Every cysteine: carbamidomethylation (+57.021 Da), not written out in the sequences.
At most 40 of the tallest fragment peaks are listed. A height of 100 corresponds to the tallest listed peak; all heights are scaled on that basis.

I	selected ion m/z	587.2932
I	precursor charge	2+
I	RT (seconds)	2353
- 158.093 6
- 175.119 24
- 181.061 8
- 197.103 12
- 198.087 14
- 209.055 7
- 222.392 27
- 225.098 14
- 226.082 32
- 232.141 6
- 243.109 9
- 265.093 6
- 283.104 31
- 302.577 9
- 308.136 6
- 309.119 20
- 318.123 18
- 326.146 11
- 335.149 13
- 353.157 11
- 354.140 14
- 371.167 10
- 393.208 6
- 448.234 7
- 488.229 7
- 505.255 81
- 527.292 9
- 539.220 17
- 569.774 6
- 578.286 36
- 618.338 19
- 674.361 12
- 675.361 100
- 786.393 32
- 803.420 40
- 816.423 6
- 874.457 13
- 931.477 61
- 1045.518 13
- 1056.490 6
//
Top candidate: QNGAQGIGLCR
Confidence: secure
Modifications: only the fixed ones; Error: -0.2 ppm; Backbone bonds with an ion: 10 of 10; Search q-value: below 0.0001; Protein: Pyruvate, phosphate dikinase (KK1_004445, A0A151STM8); Location: 625-635; Taxon: Cajanus cajan; Precursor neutral mass: 1172.572 Da; Order taken from the database: none
Labelled peaks:
  158.093 y1-NH3
  175.119 y1
  225.098 b2-H2O
  226.082 b2-NH3
  243.109 b2
  283.104 b3-NH3
  318.123 y2-NH3
  335.149 y2
  353.157 b4-H2O
  354.140 b4-NH3
  371.167 b4
  448.234 y3
  488.229 y4-NH3
  505.255 y4
  539.220 b6-NH3
  578.286 precursor-H2O++
  618.338 y5
  675.361 y6
  786.393 y7-NH3
  803.420 y7
  874.457 y8
  931.477 y9
  1045.518 y10

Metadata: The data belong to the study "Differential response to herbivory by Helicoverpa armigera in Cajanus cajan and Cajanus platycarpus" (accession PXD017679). The biological material was derived from Cajanus cajan. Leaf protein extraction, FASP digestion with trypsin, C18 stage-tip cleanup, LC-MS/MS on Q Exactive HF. The sample: material: leaf. Digest: trypsin. Instrument: Q Exactive HF.